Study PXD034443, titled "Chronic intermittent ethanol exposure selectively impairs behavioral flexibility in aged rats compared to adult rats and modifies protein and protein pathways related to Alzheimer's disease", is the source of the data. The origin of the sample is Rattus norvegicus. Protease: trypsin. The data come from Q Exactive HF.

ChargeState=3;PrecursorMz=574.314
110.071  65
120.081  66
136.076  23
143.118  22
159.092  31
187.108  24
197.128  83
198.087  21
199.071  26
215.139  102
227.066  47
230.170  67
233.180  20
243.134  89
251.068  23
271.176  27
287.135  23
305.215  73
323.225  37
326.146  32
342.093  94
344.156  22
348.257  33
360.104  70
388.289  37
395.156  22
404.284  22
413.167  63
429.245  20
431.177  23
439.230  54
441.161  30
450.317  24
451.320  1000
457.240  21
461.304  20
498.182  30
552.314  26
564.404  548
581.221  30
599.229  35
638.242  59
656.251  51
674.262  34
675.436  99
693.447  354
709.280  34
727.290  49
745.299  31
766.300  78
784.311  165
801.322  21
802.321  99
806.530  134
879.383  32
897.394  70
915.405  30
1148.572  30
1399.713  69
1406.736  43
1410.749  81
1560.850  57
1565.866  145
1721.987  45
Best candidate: EDDVGTGAGLLEIK(tmtpro)
Reliability: almost certain, 99%
Other possibilities: nothing close
Chemical formula: C68[13C]7H126N16[15N]2O27
Calculated monoisotopic mass: 1719.9215 Da
Explained intensity: 66%
Backbone bonds with an ion: 8 of 13
From protein: T-complex protein 1 subunit gamma (Cct3, Q6P502)
Location: 340-353
Taxon: Rattus norvegicus
Observed mass: 1719.920 Da
Stretches of unproven order: E1-D3, V4-G7
Labelled peaks: {"internal-LE-CO": 215.14, "b2-H2O": 227.07, "internal-LE": 243.13, "internal-GTGA": 287.14, "whole tag": 305.22, "b3-H2O": 342.09, "b3": 360.10, "b4-H2O": 441.16, "y1": 451.32, "b5-H2O": 498.18, "y2": 564.40, "b6-H2O": 599.23, "b7-H2O": 656.25, "b7": 674.26, "y3-H2O": 675.44, "y3": 693.45, "b8-H2O": 727.29, "b8": 745.30, "b9-H2O": 784.31, "b9": 802.32, "y4": 806.53, "b10-H2O": 897.39, "b10": 915.41}